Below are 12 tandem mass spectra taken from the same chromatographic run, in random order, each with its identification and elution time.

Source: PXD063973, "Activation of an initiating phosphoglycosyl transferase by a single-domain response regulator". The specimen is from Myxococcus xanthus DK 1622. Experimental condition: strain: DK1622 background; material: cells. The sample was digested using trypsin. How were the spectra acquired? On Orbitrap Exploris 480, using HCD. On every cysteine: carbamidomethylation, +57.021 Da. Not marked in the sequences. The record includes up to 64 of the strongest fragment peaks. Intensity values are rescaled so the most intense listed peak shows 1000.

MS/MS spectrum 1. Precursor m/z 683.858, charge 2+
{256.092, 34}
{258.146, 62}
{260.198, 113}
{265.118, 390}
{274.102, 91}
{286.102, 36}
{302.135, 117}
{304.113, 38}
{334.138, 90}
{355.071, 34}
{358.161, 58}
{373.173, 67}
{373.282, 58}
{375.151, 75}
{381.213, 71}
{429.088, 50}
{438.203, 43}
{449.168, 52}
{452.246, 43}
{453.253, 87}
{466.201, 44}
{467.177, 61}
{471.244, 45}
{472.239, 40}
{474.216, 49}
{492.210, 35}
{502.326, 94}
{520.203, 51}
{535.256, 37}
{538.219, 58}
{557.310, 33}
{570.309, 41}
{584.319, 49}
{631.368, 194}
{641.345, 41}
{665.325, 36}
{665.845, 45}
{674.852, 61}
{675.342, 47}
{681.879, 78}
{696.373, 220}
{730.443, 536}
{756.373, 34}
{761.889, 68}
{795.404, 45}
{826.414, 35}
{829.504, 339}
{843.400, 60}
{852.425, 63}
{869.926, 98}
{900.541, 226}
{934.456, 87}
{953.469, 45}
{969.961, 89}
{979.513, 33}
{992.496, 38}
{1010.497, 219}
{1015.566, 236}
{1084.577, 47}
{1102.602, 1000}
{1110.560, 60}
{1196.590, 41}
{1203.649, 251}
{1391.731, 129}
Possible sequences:
1. YTSDAVVEEILK [99%]
Peak identities:
256.092,SDA-18 internal
260.198,y2
265.118,b2
274.102,SDA internal
286.102,TSD-18 internal
304.113,TSD internal
334.138,b3-18
358.161,VEE internal
373.173,SDAV internal
373.282,y3
375.151,TSDA internal
449.168,b4-18
467.177,b4
471.244,VEEI internal
502.326,y4
520.203,b5-18
538.219,b5
631.368,y5
674.852,parent-18^2
675.342,parent-17^2
730.443,y6
829.504,y7
900.541,y8
1015.566,y9
1102.602,y10
1203.649,y11
Recorded at 30.1 min

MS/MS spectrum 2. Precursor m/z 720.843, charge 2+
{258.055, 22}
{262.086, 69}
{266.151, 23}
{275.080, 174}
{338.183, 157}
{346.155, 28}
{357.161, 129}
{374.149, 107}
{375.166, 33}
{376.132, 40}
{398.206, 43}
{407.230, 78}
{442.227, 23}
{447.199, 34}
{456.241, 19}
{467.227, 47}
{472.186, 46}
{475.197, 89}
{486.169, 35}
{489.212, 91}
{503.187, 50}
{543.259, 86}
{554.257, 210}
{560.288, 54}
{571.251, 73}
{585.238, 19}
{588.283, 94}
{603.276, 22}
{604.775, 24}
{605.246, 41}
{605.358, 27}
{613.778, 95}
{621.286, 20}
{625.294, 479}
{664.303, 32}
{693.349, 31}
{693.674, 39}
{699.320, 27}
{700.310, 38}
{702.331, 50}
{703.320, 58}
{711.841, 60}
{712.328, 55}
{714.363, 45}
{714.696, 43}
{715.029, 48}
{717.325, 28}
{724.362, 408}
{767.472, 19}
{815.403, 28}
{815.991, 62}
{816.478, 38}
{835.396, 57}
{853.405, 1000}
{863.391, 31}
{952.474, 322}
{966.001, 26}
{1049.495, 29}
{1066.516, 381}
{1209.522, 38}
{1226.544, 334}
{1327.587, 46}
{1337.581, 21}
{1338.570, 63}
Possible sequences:
1. LTCNVEVASEYR [99%]
Peak identities:
262.086,TC internal
275.080,CN internal
338.183,y2
357.161,b3-18
374.149,CNV internal
375.166,b3
442.227,NVEV internal
467.227,y3
472.186,b4-17
475.197,TCNV internal
489.212,b4
554.257,y4
560.288,a5
571.251,b5-17
588.283,b5
604.775,y10-18^2
613.778,y10^2
625.294,y5
664.303,y11^2
699.320,b6-18
711.841,parent-18^2
712.328,parent-17^2
717.325,b6
724.362,y6
835.396,y7-18
853.405,y7
952.474,y8
1049.495,y9-17
1066.516,y9
1209.522,y10-17
1226.544,y10
1327.587,y11
Recorded at 18.2 min

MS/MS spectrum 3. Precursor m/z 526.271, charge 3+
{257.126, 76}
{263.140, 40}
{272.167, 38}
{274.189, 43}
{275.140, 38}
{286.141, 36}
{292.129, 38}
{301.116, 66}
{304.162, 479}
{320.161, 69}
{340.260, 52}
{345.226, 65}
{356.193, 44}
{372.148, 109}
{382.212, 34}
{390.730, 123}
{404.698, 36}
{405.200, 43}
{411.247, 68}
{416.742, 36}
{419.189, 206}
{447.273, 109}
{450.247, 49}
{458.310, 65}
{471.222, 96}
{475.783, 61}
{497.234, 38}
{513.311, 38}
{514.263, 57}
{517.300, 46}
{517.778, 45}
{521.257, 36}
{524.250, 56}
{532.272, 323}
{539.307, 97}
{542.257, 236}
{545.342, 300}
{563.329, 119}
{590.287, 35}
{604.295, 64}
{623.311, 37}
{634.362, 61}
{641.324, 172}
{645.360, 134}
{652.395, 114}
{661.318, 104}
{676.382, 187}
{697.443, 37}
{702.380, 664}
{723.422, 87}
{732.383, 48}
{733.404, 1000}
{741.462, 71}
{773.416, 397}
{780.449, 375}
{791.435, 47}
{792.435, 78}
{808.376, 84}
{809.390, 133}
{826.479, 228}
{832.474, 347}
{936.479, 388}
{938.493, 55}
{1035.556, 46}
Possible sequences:
1. VADGQAVYAGLLDER [99%]
Peak identities:
257.126,GQA internal
286.141,b3
292.129,YAG internal
301.116,DGQ internal
304.162,y2
356.193,GQAV internal
419.189,y3
471.222,b5
514.263,y4-18
524.250,b6-18
532.272,y4
542.257,b6
623.311,b7-18
641.324,b7
645.360,y5
702.380,y6
773.416,y7
936.479,y8
1035.556,y9
Recorded at 27.2 min

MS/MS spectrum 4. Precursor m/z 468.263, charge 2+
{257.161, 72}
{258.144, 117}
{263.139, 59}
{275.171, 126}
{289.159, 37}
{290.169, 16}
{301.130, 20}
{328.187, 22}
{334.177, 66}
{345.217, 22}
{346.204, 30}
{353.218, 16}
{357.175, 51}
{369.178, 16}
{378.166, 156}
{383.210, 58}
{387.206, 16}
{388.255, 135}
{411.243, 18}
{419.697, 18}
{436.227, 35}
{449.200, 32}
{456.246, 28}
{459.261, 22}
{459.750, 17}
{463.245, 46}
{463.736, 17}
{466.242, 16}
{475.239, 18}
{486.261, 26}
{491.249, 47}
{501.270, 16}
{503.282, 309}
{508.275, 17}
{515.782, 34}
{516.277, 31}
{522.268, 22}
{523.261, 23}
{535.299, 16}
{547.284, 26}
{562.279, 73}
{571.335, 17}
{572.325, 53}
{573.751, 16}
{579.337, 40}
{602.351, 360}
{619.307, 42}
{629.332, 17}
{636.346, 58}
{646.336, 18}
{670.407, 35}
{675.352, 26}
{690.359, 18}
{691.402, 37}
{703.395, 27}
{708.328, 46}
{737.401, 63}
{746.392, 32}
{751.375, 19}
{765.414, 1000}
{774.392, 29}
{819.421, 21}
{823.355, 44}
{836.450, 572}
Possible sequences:
1. VAYVDLQK [99%]
Peak identities:
257.161,y2-18
258.144,y2-17
263.139,YV internal
275.171,y2
328.187,VDL internal
334.177,b3
357.175,DLQ internal
378.166,YVD internal
383.210,y6^2
388.255,y3
449.200,AYVD internal
456.246,VDLQ internal
459.261,parent-18^2
459.750,parent-17^2
486.261,y4-17
491.249,YVDL internal
503.282,y4
602.351,y5
765.414,y6
819.421,y7-17
836.450,y7
Recorded at 17.8 min

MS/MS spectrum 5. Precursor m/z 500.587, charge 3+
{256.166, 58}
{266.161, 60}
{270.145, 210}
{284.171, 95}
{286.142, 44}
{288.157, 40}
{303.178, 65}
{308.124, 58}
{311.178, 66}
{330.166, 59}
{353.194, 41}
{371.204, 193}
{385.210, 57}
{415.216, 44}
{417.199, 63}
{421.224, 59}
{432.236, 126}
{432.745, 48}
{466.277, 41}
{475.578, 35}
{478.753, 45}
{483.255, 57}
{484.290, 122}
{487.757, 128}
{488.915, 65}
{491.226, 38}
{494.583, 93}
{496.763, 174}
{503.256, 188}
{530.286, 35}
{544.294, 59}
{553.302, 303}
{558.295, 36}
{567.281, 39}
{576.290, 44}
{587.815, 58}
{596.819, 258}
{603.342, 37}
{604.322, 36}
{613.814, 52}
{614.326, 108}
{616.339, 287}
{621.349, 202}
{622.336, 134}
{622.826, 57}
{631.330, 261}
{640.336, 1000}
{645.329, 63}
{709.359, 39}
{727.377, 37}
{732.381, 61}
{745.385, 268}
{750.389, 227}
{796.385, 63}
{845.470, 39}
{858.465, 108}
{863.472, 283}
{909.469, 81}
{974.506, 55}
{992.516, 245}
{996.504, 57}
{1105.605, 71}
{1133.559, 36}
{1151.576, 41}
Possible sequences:
1. GYSSLELEHLSHK [99%]
Peak identities:
266.161,y2-18
270.145,SSL-18 internal
284.171,y2
288.157,SSL internal
308.124,b3
311.178,y5^2
330.166,SLE internal
353.194,y3-18
371.204,y3
417.199,SSLE internal
432.236,y7^2
466.277,y4-18
484.290,y4
487.757,y8-18^2
494.583,parent-18^3
496.763,y8^2
544.294,y9-18^2
553.302,y9^2
587.815,y10-18^2
596.819,y10^2
603.342,y5-18
604.322,y5-17
621.349,y5
631.330,y11-18^2
640.336,y11^2
732.381,y6-18
750.389,y6
845.470,y7-18
863.472,y7
974.506,y8-18
992.516,y8
1105.605,y9
Recorded at 17.5 min

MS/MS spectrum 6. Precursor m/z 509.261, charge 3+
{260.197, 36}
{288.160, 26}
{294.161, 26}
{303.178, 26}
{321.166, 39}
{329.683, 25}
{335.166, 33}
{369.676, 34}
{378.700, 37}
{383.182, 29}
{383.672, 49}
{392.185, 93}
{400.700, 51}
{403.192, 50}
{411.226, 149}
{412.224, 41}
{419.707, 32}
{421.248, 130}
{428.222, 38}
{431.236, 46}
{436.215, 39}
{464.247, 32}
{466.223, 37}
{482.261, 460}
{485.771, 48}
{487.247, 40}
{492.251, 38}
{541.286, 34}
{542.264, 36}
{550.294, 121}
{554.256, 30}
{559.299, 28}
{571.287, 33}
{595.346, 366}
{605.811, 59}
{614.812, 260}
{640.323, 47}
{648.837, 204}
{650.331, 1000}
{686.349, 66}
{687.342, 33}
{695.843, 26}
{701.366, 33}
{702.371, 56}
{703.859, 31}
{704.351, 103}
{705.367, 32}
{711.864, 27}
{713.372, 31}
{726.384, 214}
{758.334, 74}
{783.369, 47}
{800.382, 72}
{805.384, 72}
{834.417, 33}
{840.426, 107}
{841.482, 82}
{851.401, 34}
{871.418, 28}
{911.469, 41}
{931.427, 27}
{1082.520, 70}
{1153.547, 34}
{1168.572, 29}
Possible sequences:
1. TQKEQANMLAYTK [99%]
Peak identities:
335.166,b6-17^2
392.185,b7-17^2
400.700,b7^2
411.226,y3
464.247,y4-18
466.223,b8^2
482.261,y4
487.247,b4
595.346,y5
640.323,y11-17^2
648.837,y11^2
686.349,b6
703.859,y12-18^2
704.351,y12-17^2
726.384,y6
783.369,b7-17
800.382,b7
840.426,y7
911.469,y8
931.427,b8
1168.572,y10
Further peaks fit a co-eluting peptide: SGDACIAEYQQAGR, charge 3, m/z 509.23; its peaks: y3 303.178, y4 431.236, y5 559.299, y7 851.401
Recorded at 15.5 min

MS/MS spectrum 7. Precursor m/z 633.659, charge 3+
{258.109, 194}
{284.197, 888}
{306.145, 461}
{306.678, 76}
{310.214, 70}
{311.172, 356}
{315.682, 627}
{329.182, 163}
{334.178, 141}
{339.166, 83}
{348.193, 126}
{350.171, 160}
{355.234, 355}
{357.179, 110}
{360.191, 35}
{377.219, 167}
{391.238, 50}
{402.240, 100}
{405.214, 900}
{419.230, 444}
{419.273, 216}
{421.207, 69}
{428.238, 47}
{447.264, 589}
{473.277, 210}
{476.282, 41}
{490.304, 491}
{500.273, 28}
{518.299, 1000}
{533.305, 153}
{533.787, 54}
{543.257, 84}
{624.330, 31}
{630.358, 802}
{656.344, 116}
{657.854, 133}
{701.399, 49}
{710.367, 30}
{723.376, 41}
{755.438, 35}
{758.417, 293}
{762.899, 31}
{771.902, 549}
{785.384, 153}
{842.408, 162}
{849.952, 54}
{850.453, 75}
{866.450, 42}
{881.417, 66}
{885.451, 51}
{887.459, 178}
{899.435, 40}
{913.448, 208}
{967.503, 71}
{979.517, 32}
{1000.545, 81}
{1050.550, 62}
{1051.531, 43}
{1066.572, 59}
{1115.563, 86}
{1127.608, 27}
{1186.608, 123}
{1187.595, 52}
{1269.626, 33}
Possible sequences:
1. EAGVPMKADIEGAPGTSLR [99%]
Peak identities:
258.109,b3
306.678,y6-18^2
315.682,y6^2
329.182,a4
339.166,b4-18
357.179,b4
476.282,y4
533.305,y5
543.257,PMKAD internal
630.358,y6
656.344,PMKADI internal
657.854,y13^2
701.399,y7
723.376,y14^2
758.417,y8
762.899,y15-18^2
771.902,y15^2
849.952,y17^2
850.453,y17^2 iso1
881.417,b9-18
887.459,y9
899.435,b9
1000.545,y10
1115.563,y11
1186.608,y12
1269.626,b13
Recorded at 21.3 min

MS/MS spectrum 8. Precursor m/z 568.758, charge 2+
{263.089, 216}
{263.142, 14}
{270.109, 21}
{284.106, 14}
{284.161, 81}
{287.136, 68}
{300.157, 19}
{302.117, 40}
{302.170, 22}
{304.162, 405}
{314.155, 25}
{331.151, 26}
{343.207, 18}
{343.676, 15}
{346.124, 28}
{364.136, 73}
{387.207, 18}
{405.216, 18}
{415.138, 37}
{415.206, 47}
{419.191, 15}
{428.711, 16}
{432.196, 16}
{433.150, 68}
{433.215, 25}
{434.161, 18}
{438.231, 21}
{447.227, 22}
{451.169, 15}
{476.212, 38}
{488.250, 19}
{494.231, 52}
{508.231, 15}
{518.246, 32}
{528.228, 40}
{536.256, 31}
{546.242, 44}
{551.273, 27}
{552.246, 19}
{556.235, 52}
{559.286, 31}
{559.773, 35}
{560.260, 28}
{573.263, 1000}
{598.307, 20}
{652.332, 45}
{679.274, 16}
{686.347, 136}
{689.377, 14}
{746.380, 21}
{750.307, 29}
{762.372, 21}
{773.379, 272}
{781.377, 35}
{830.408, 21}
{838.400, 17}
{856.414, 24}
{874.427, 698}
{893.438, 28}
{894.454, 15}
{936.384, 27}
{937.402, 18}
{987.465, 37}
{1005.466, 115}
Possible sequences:
1. MMTSLPGDER [99%]
Peak identities:
263.089,b2
270.109,PGD internal
284.161,TSL-18 internal
287.136,y5^2
302.170,TSL internal
304.162,y2
343.676,y6^2
346.124,b3-18
364.136,b3
419.191,y3
428.711,y8-18^2
433.215,MTSL internal
451.169,b4
476.212,y4
494.231,y9-18^2
546.242,b5-18
556.235,y5-17
573.263,y5
686.347,y6
773.379,y7
856.414,y8-18
874.427,y8
987.465,y9-18
1005.466,y9
Recorded at 17.8 min

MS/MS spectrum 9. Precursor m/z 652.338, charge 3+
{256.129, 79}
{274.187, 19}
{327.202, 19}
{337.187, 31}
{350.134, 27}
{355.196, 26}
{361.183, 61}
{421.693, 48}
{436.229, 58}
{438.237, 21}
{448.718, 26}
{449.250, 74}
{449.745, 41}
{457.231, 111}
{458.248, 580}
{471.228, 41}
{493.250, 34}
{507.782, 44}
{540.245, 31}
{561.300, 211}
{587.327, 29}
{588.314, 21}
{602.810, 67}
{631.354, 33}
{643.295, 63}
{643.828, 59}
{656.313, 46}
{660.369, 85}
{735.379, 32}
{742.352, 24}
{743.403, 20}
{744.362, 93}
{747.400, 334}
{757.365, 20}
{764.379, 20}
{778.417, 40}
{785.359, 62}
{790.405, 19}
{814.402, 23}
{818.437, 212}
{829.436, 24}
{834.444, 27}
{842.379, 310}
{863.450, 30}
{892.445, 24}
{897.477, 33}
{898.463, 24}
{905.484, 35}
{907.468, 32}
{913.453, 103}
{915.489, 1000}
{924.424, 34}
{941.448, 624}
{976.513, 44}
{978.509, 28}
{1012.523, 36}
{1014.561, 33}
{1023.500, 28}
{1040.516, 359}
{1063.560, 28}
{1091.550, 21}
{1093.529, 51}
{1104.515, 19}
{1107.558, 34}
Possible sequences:
1. NALHGYEGVVPASVTVGER [99%]
Peak identities:
256.129,PAS internal
350.134,GYE internal
355.196,VPAS internal
361.183,y3
421.693,b8^2
436.229,b4
458.248,y9^2
471.228,b9^2
493.250,b5
507.782,y10^2
561.300,y5
656.313,b6
660.369,y6
747.400,y7
757.365,a7
785.359,b7
818.437,y8
842.379,b8
897.477,y9-18
898.463,y9-17
913.453,a9
915.489,y9
924.424,b9-17
941.448,b9
1012.523,a10
1014.561,y10
1040.516,b10
Recorded at 23.2 min

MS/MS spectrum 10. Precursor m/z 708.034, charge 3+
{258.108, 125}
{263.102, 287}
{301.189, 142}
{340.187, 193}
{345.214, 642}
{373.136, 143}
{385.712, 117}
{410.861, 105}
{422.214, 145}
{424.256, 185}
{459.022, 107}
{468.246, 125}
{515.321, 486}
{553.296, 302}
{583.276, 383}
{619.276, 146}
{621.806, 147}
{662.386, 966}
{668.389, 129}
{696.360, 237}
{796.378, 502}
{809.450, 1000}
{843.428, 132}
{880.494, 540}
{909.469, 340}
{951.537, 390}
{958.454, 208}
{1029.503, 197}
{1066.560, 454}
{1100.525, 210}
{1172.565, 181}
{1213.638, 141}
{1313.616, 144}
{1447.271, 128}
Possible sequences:
1. AAAPIEGADLFDAAFFGITPK [99%]
Peak identities:
258.108,EGA internal
263.102,FD internal
340.187,PIE internal
345.214,y3
373.136,EGAD internal
424.256,b5
468.246,PIEGA internal
515.321,y5
553.296,b6
583.276,PIEGAD internal
662.386,y6
796.378,b9
809.450,y7
880.494,y8
909.469,b10
951.537,y9
1066.560,y10
1213.638,y11
1313.616,b14
Recorded at 42.8 min

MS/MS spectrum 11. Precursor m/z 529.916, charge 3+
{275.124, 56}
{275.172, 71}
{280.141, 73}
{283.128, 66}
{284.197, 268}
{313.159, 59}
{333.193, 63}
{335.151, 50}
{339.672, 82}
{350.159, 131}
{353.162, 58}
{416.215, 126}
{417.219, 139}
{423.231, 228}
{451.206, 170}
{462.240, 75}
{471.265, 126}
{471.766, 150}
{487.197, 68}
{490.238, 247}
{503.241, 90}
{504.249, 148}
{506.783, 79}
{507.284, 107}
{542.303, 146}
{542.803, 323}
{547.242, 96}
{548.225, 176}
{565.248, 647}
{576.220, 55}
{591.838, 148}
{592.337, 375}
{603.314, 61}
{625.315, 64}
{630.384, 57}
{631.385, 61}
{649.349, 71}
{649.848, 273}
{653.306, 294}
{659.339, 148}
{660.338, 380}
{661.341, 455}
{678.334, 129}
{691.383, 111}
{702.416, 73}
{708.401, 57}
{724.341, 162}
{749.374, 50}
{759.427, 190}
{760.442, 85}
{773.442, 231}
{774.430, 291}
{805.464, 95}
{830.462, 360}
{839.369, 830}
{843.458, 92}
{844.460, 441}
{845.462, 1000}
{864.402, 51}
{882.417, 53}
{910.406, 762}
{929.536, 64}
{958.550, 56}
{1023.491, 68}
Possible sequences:
1. [Gln->pyro-Glu]-QLQHYADALNTHHG [99%]
Peak identities:
283.128,y5^2
339.672,y6^2
350.159,y3
451.206,y4
487.197,HYAD internal
490.238,b4
503.241,b9-18^2
547.242,y5-18
548.225,y5-17
565.248,y5
625.315,a5
653.306,b5
678.334,y6
724.341,b6
749.374,y7
839.369,b7
864.402,y8
882.417,a8
910.406,b8
1023.491,b9
Recorded at 21.5 min

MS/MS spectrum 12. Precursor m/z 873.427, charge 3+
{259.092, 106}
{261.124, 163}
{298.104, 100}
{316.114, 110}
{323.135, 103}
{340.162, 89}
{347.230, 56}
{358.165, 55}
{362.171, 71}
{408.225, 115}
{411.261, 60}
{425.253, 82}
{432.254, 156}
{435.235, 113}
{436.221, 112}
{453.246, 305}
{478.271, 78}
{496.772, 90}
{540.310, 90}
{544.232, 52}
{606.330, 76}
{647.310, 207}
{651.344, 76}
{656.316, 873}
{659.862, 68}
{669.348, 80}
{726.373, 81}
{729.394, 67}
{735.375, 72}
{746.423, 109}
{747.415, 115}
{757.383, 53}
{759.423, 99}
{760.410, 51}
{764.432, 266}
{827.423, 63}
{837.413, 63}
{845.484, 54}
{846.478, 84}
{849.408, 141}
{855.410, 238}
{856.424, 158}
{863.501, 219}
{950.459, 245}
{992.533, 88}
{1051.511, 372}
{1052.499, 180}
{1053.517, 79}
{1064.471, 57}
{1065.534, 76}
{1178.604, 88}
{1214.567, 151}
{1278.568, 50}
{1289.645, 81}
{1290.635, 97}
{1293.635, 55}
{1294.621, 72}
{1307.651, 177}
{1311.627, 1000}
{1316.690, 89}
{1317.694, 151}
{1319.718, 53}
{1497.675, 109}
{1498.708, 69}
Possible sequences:
1. QNPIPTIVEEGEPYTTNEQMVTK [99%]
Peak identities:
259.092,EE internal
261.124,PY internal
298.104,EEG-18 internal
316.114,EEG internal
323.135,b3-17
340.162,b3
347.230,y3
358.165,VEE internal
362.171,PYT internal
411.261,PTIV internal
425.253,a4
435.235,b4-18
436.221,b4-17
453.246,b4
478.271,y4
606.330,y5
647.310,y11-18^2
651.344,b6
656.316,y11^2
669.348,PTIVEE internal
735.375,y6
746.423,b7-18
747.415,b7-17
764.432,b7
845.484,b8-18
846.478,b8-17
849.408,y7
863.501,b8
950.459,y8
992.533,b9
1051.511,y9
1178.604,b11
1214.567,y10
1289.645,b12-18
1290.635,b12-17
1293.635,y11-18
1307.651,b12
1311.627,y11
1497.675,y13
Recorded at 28.8 min